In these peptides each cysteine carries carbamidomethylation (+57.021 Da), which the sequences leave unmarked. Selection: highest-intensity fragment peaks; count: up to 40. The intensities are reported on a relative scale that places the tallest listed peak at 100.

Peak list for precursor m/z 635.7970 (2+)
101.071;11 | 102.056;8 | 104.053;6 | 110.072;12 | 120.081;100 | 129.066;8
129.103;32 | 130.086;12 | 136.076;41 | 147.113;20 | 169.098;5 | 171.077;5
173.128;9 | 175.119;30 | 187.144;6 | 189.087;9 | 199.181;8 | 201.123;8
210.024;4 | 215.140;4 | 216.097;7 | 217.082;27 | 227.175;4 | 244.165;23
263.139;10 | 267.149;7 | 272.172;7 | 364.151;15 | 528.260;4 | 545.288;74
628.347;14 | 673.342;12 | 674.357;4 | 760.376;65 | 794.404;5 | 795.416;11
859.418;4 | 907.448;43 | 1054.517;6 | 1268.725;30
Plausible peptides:
1) TDFFSQPAMAR	99%
Mods: none | Matched intensity: 58% | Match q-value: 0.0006 | Order not fixed by the main ion series: T1-D2, P7-A10
Peak labels:
m/z 101.071: immonium Q
m/z 104.053: immonium M
m/z 120.081: immonium F
m/z 169.098: internal PA
m/z 175.119: y(1)
m/z 189.087: a(2)
m/z 216.097: internal SQ
m/z 217.082: b(2)
m/z 364.151: b(3)
m/z 528.260: y(5)-NH3
m/z 545.288: y(5)
m/z 673.342: y(6)
m/z 760.376: y(7)
m/z 907.448: y(8)
m/z 1054.517: y(9)

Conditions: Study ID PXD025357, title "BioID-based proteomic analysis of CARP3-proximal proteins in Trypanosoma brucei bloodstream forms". In terms of species, the sample is from Trypanosoma brucei. Sample details: material: cells; time: bloodstream form. Enzymatic digestion was performed using trypsin. Measurements were performed with Q Exactive as the instrument. Where isotope peaks gave a fragment's charge, it was converted to its singly charged m/z.